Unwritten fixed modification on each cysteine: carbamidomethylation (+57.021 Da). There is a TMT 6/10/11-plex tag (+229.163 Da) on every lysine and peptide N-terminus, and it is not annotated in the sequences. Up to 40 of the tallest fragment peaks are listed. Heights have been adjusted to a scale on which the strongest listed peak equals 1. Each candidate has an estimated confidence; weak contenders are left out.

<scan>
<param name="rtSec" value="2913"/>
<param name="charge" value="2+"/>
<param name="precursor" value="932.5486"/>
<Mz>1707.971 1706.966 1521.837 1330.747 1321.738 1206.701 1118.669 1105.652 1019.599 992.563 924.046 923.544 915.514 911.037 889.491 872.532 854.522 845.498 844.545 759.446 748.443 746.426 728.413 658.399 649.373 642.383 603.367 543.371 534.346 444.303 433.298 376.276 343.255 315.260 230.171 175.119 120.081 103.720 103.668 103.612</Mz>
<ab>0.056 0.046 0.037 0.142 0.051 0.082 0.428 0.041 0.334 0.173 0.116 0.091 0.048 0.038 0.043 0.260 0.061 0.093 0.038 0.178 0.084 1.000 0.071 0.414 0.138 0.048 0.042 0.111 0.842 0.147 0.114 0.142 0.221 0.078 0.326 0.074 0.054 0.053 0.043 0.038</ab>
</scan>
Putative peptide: LTVDTIFVPN(deam)TGK, 0.99
Theoretical neutral mass: 1863.0759 Da
Taxon: Rattus norvegicus
Neutral mass: 1863.083 Da
Stretches of unproven order: none
Peak assignments:
mz,ion
120.081,imm(F)
230.171,intact tag
315.260,a1
343.255,b1
376.276,y1
433.298,y2
444.303,b2
534.346,y3
543.371,b3
649.373,y4
658.399,b4
728.413,y5-H2O
746.426,y5
759.446,b5
845.498,y6
854.522,b6-H2O
872.532,b6
923.544,prec-H2O++
924.046,prec-H2O++ isotope
992.563,y7
1019.599,b7
1105.652,y8
1118.669,b8
1206.701,y9
1330.747,b10
1521.837,y12

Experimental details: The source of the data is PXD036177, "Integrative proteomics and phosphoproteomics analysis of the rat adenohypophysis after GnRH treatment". organism=Rattus norvegicus. Sample conditions: material: adenohypophysis; multiplexed conditions: negative control and GnRH (gonadorelin) treated. Cleaved with trypsin. Fragmentation by HCD; spectra measured on Q Exactive HF.